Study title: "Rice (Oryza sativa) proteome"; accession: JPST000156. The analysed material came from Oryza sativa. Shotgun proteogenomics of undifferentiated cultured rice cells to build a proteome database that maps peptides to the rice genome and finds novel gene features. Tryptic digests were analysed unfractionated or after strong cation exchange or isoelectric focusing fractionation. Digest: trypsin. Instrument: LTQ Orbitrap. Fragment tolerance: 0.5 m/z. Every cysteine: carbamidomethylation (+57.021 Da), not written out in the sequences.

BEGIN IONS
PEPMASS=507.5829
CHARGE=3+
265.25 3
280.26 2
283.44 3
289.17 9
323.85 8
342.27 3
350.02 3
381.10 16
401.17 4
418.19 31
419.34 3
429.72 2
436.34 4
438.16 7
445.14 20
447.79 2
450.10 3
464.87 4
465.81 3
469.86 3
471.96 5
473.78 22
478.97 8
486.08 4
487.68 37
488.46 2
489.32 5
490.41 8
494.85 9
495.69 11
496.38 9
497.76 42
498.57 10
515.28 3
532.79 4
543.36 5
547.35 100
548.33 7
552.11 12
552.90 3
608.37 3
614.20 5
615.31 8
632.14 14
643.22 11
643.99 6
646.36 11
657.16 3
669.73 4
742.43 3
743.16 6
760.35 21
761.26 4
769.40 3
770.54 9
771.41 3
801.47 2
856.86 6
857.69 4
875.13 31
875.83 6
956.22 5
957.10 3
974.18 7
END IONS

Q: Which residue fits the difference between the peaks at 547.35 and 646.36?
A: The distance between the peaks is 99.01, which fits the residue mass of valine (V), 99.07.

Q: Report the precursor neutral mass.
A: In daltons, 1519.727, from (m/z − 1.00728) × 3.

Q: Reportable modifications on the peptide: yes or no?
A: None.

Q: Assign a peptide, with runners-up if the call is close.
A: FASINVENVEENR
ID confidence: 0.99

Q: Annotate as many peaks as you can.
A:
289.17	y(2)
418.19	y(3)
547.35	y(4)
646.36	y(5)
760.35	y(6)
445.14	y(7) 2+
494.85	y(8) 2+
632.14	b(6)
875.13	b(8)
487.68	b(9) 2+
515.28	b(5)-H2O
381.10	b(7) 2+ or y(6) 2+
552.11	y(9) 2+ or b(10) 2+
548.33	y(4) isotope